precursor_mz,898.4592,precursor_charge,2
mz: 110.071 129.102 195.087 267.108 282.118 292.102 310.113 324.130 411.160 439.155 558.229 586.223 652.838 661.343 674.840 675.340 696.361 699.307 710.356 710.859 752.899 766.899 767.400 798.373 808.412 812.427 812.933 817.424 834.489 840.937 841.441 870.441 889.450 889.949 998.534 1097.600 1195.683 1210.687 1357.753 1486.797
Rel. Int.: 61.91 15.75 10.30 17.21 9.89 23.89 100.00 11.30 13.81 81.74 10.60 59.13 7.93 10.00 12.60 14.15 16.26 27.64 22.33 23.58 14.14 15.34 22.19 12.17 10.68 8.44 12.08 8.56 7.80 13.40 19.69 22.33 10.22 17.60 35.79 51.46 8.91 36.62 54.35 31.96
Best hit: DGHEFIVKREHALTSG
Probability: 0.99
Modifications: none; Error: +1.4 ppm; Matched intensity: 92%; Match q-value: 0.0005; Organism: Homo sapiens; Observed mass: 1794.904 Da; Order not fixed by the main ion series: R9-H11, S15-G16
Peak assignments: 110.071 is Imm-H; 195.087 is GH internal; 267.108 is HE internal; 282.118 is a3+; 292.102 is b3-H2O+; 310.113 is b3+; 324.130 is GHE internal; 411.160 is a4+; 439.155 is b4+; 558.229 is a5+; 586.223 is b5+; 674.840 is b11++; 675.340 is b11++ isotope; 699.307 is b6+; 710.356 is b12++; 710.859 is b12++ isotope; 766.899 is b13++; 767.400 is b13++ isotope; 798.373 is b7+; 808.412 is b14-H2O++; 812.427 is y14++; 812.933 is y14++ isotope; 817.424 is b14++; 840.937 is y15++; 841.441 is y15++ isotope; 870.441 is y8+; 889.450 is precursor-H2O++; 889.949 is precursor-NH3++; 998.534 is y9+; 1097.600 is y10+; 1210.687 is y11+; 1357.753 is y12+; 1486.797 is y13+

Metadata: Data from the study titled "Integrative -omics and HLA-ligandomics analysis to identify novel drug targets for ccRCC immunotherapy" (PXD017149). This sample is of Homo sapiens origin. Sample conditions: material: tumor tissue; clinical group: clear cell renal cell carcinoma; extract: HLA class II peptides (Tü39 and L243 immunoprecipitation). The samples were not digested with a protease. Fragment spectra were generated by HCD and measured on LTQ Orbitrap.